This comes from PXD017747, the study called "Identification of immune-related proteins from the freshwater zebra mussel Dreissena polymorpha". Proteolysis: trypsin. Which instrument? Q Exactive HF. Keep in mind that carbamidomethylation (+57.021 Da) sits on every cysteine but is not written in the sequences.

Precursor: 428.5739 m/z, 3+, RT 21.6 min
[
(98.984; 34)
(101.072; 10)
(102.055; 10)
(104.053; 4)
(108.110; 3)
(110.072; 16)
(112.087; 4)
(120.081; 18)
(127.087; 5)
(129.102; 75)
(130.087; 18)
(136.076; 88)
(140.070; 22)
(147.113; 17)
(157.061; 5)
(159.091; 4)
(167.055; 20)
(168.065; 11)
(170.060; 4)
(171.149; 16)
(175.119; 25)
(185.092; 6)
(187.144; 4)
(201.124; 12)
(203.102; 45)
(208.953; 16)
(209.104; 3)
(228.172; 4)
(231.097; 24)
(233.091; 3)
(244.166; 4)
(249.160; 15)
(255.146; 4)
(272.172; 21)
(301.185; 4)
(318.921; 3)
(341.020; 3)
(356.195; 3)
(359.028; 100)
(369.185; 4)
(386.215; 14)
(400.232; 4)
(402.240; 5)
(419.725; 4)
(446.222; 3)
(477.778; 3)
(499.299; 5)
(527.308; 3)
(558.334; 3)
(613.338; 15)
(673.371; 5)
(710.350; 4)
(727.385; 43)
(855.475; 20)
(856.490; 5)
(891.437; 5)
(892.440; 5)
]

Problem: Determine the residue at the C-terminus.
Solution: Arginine, symbol R.

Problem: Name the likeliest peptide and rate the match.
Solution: TEVVKNNLNPR, 0.99

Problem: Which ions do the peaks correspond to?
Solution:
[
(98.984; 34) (n/a)
(101.072; 10) (n/a)
(102.055; 10) (E immonium)
(104.053; 4) (n/a)
(108.110; 3) (n/a)
(110.072; 16) (n/a)
(112.087; 4) (R-NH3 immonium)
(120.081; 18) (n/a)
(127.087; 5) (n/a)
(129.102; 75) (n/a)
(130.087; 18) (n/a)
(136.076; 88) (n/a)
(140.070; 22) (n/a)
(147.113; 17) (n/a)
(157.061; 5) (n/a)
(159.091; 4) (n/a)
(167.055; 20) (n/a)
(168.065; 11) (n/a)
(170.060; 4) (n/a)
(171.149; 16) (n/a)
(175.119; 25) (y1)
(185.092; 6) (n/a)
(187.144; 4) (n/a)
(201.124; 12) (n/a)
(203.102; 45) (a2)
(208.953; 16) (n/a)
(209.104; 3) (n/a)
(228.172; 4) (n/a)
(231.097; 24) (b2)
(233.091; 3) (n/a)
(244.166; 4) (n/a)
(249.160; 15) (n/a)
(255.146; 4) (y2-NH3)
(272.172; 21) (y2)
(301.185; 4) (n/a)
(318.921; 3) (n/a)
(341.020; 3) (n/a)
(356.195; 3) (n/a)
(359.028; 100) (n/a)
(369.185; 4) (y3-NH3)
(386.215; 14) (y3)
(400.232; 4) (n/a)
(402.240; 5) (n/a)
(419.725; 4) (n/a)
(446.222; 3) (n/a)
(477.778; 3) (y8(2+))
(499.299; 5) (y4)
(527.308; 3) (y9(2+))
(558.334; 3) (n/a)
(613.338; 15) (y5)
(673.371; 5) (n/a)
(710.350; 4) (n/a)
(727.385; 43) (y6)
(855.475; 20) (y7)
(856.490; 5) (n/a)
(891.437; 5) (n/a)
(892.440; 5) (n/a)
]

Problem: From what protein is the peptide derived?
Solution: Copine-3 (DPMN_171158, A0A9D4E171), residues 181 to 191.